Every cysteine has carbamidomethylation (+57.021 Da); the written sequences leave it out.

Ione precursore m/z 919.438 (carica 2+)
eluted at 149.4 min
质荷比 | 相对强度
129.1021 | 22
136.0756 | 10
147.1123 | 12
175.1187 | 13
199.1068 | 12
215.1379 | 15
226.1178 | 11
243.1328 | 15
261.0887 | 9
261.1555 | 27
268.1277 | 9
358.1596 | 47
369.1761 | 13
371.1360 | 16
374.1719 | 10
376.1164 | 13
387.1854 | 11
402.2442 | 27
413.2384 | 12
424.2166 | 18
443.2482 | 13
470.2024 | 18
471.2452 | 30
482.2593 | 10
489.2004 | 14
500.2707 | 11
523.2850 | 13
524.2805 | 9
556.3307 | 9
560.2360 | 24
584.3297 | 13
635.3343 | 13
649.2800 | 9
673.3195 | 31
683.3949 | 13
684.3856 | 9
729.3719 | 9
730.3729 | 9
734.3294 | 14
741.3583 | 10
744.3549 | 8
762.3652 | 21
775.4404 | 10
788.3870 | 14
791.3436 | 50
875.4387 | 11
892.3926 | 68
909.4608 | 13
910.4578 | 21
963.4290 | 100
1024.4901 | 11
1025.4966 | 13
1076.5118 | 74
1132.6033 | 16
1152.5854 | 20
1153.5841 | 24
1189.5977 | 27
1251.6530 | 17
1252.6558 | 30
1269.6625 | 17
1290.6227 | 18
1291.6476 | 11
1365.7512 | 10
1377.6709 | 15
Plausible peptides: {"FDPTSTLLATGGCDGAVR": "very strong, 99%"}
Chemical formula: C77H124N22O28S; Matched intensity: 39%; Cleavages seen: 10 of 17; Measured neutral mass: 1836.861 Da; Residues the ladder does not order: F1-D2, P3-T4, S5-T6, G12-D14, G15-V17
Fragment matches: y1 175.12, int. PTST 387.19, y4 402.24, int. PTSTL 500.27, b6 649.28, y7 734.33, b7-18 744.35, b7 762.37, y16^2+ 788.39, y8 791.34, b8 875.44, y9 892.39, y10 963.43, y11 1076.51, y12 1189.60, y14 1377.67
Probable co-eluting peptide: LEDLIVKDGLTDVYNK, 2+, precursor 917.99. Ions: y1 147.11, b2 243.13, y2 261.16, b3 358.16, y3 424.22, b4 471.25, y4 523.29, b5 584.33, b6 683.39, y8 909.46, y9 1024.49, y10 1152.59, y11 1251.65

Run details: This one is from Homo sapiens. Fragment ions were generated by HCD.